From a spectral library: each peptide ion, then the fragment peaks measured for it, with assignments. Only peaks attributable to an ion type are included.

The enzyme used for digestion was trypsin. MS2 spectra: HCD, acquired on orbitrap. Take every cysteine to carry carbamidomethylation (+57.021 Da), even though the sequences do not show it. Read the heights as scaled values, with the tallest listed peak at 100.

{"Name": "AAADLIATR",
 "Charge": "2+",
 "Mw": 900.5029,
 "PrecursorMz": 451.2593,
 "data": [[143.08, 100, "b2"], [759.43, 95, "y7"], [688.40, 65, "y6"], [573.37, 62, "y5"], [460.29, 56, "y4"], [347.21, 36, "y3"], [175.12, 34, "y1"], [830.47, 20, "y8"], [258.11, 19, "internal AAD"], [329.15, 17, "b4"], [214.12, 17, "b3"], [371.19, 13, "internal AADL"]]}
P(correct): 99%

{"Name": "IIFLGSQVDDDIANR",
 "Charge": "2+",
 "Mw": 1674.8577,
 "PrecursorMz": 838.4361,
 "data": [[1189.54, 100, "y11"], [227.18, 77, "b2"], [917.44, 52, "y8"], [199.18, 48, "a2"], [374.24, 47, "b3"], [1302.63, 35, "y12"], [818.36, 34, "y7"], [1132.53, 33, "y10"], [1449.69, 29, "y13"], [120.08, 27, "imm(F)"], [233.17, 24, "internal IF-CO"], [261.16, 23, "internal IF"], [200.14, 20, "internal QV-CO"], [1045.49, 17, "y9"], [703.33, 15, "y6"], [473.28, 15, "y4"], [360.20, 14, "y3"], [588.31, 11, "y5"], [1172.51, 9, "y11-NH3"], [175.12, 9, "y1"], [228.13, 9, "internal QV"], [318.18, 9, "internal FLG"], [725.35, 7, "y13++"], [216.10, 6, "internal SQ"]]}
P(correct): 99%